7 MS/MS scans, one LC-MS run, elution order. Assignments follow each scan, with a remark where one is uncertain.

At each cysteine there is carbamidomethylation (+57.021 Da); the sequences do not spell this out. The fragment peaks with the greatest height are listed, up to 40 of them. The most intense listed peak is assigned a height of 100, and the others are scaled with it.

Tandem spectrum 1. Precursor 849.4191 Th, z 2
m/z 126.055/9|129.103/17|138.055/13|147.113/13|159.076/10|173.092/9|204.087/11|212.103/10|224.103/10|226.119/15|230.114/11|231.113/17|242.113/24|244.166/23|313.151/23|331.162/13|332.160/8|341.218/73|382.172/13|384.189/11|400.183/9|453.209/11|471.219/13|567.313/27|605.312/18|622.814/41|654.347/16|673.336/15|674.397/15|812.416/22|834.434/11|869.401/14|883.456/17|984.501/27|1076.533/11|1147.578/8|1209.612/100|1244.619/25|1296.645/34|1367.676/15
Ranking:
#1 ATSAASPQTASASPEPPK (99%)
What each peak is:
147.113: y(1)+
244.166: y(2)+
341.218: y(3)+
567.313: y(5)+
654.347: y(6)+
812.416: y(8)+
883.456: y(9)+
984.501: y(10)+
1209.612: y(12)+
605.312: y(12)++
1296.645: y(13)+
1367.676: y(14)+
173.092: b(2)+
331.162: b(4)+
129.103: y(1)-H2O+
242.113: b(3)-H2O+
313.151: b(4)-H2O+
384.189: b(5)-H2O+
471.219: b(6)-H2O+
869.401: b(10)-NH3+
159.076: SA internal
212.103: QT-H2O internal
226.119: PQ internal
230.114: QT internal

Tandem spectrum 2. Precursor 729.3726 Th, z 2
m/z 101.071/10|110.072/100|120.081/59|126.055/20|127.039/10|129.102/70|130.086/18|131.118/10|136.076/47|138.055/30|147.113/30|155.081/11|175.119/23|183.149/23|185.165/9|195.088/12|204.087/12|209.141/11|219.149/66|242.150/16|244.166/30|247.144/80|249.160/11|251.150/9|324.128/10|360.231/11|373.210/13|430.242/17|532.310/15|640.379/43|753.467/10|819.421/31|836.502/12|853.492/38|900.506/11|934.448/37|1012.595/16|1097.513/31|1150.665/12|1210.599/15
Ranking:
#1 VFLYDGTEGTNLK at M+1 (99%)
What each peak is:
147.113: y(1)+
532.310: y(5)+
819.421: y(8)+
934.448: y(9)+
1097.513: y(10)+
1210.599: y(11)+
247.144: b(2)+
360.231: b(3)+
129.102: y(1)-H2O+
130.086: y(1)-NH3+
219.149: a(2)+
120.081: immonium F
136.076: immonium Y

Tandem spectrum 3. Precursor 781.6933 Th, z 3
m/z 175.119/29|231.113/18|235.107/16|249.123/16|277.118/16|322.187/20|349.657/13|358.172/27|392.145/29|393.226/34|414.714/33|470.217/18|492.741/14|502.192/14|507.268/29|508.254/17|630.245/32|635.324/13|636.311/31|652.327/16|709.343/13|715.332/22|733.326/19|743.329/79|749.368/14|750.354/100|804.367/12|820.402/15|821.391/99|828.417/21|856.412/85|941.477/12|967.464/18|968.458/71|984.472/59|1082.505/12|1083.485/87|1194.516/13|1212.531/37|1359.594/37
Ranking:
#1 FGQHCLIQFEDFANQ(+0.98)NAFR (55%)
#2 FGQHCLIQFEDFANQN(+0.98)AFR (35%)
#3 FGQHCLIQFEDFAN(+0.98)QNAFR (10%)
What each peak is under the best match:
175.119: y(1)+
322.187: y(2)+
393.226: y(3)+
507.268: y(4)+
636.311: y(5)+
750.354: y(6)+
821.391: y(7)+
968.458: y(8)+
1083.485: y(9)+
1212.531: y(10)+
1359.594: y(11)+
470.217: b(4)+
630.245: b(5)+
743.329: b(6)+
856.412: b(7)+
984.472: b(8)+
492.741: b(8)++
733.326: y(6)-NH3+
804.367: y(7)-NH3+
1194.516: y(10)-H2O+
715.332: a(6)+
828.417: a(7)+
249.123: FE-CO internal
277.118: FE internal
392.145: FED internal

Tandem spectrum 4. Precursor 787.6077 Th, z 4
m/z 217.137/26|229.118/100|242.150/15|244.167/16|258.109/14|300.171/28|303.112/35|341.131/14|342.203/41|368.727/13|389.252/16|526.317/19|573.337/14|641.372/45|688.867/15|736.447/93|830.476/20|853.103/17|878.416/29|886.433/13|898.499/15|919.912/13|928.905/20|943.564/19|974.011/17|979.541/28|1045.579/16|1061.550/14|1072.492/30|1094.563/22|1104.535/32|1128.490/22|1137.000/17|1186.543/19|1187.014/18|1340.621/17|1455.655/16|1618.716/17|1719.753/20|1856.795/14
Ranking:
#1 DILMNGMVEGMVHTYDMDDNEPLHTLR at M+1 (70%)
#2 DILMN(+0.98)GMVEGMVHTYDMDDNEPLHTLR (25%)
What each peak is under the best match:
389.252: y(3)+
526.317: y(4)+
736.447: y(6)+
368.727: y(6)++
979.541: y(8)+
1094.563: y(9)+
1340.621: y(11)+
1455.655: y(12)+
1618.716: y(13)+
1719.753: y(14)+
1856.795: y(15)+
928.905: y(15)++
1072.492: y(18)++
1137.000: y(19)++
1186.543: y(20)++
229.118: b(2)+
342.203: b(3)+
919.912: y(15)-H2O++
1128.490: y(19)-NH3++
303.112: MNG internal

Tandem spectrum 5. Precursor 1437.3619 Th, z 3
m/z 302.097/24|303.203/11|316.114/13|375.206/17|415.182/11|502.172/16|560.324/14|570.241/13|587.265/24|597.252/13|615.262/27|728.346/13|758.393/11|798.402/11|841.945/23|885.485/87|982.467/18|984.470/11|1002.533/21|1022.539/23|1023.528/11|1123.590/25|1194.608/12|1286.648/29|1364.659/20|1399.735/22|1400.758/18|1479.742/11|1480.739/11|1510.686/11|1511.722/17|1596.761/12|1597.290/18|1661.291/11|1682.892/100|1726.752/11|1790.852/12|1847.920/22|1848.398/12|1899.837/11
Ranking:
#1 AEDEGILCVEGIN(+0.98)GGPVHIDYNCIPSVIYTHPEVAWVGK at M+1 (70%)
#2 AEDEGILCVEGINGGPVHIDYN(+0.98)CIPSVIYTHPEVAWVGK at M+1 (15%)
#3 AEDEGILCVEGINGGPVHIDYNCIPSVIYTHPEVAWVGK at M+2 (5%)
What each peak is under the best match:
303.203: y(3)+
560.324: y(5)+
885.485: y(8)+
1022.539: y(9)+
1123.590: y(10)+
1286.648: y(11)+
1399.735: y(12)+
1682.892: y(15)+
841.945: y(15)++
1597.290: y(29)++
1847.920: y(33)++
316.114: b(3)+
502.172: b(5)+
615.262: b(6)+
728.346: b(7)+
597.252: b(6)-H2O+
587.265: a(6)+
302.097: DEG internal
415.182: DEGI internal

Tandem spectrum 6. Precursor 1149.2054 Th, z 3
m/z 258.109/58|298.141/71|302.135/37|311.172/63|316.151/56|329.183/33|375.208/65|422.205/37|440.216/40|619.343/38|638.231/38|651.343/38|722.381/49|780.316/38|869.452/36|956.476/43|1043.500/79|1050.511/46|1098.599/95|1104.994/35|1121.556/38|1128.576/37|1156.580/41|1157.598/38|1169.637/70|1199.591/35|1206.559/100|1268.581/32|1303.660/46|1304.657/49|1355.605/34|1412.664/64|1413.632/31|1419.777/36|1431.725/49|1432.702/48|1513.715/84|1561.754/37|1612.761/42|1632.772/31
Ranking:
#1 EAGVTEAFIDPCGHADAAAEGAFLSSFAFDELK at M+2 (90%)
What each peak is:
651.343: y(5)+
722.381: y(6)+
869.452: y(7)+
956.476: y(8)+
1043.500: y(9)+
1156.580: y(10)+
1303.660: y(11)+
1431.725: y(13)+
258.109: b(3)+
440.216: b(5)-H2O+
302.135: TEA internal
329.183: AGVT internal
1304.657: y(11)+ isotope

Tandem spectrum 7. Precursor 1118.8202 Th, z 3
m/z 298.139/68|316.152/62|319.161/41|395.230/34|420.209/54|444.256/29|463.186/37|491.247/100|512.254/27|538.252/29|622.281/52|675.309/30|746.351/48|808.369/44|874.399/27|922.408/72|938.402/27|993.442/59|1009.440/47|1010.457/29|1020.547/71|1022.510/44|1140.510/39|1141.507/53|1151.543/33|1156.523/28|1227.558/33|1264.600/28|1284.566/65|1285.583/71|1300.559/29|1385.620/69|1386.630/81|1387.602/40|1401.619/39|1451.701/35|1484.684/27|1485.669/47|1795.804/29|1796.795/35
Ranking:
#1 DSIM(+15.99)WSEEFLGN(+0.98)GNGDVVTGSFANWMATDGK at M+2 (45%)
#2 DSIM(+15.99)WSEEFLGNGN(+0.98)GDVVTGSFANWMATDGK at M+2 (45%)
What each peak is under the best match:
319.161: y(3)+
420.209: y(4)+
491.247: y(5)+
622.281: y(6)+
808.369: y(7)+
922.408: y(8)+
993.442: y(9)+
1140.510: y(10)+
1227.558: y(11)+
1284.566: y(12)+
1385.620: y(13)+
1484.684: y(14)+
316.152: b(3)+
463.186: b(4)+
1300.559: y(25)-NH3++
298.139: b(3)-H2O+
1141.507: y(10)+ isotope
1386.630: y(13)+ isotope

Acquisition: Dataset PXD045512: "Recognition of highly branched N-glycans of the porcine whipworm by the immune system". The sample was taken from Trichuris suis. SDS-PAGE band excised, reduced, alkylated, in-gel trypsin digestion; nano-LC on Acclaim PepMap C18 (25 cm) with acetonitrile/formic acid gradient; Q Exactive HF Orbitrap, positive mode, top-10 HCD data-dependent acquisition. Digestion enzyme: trypsin.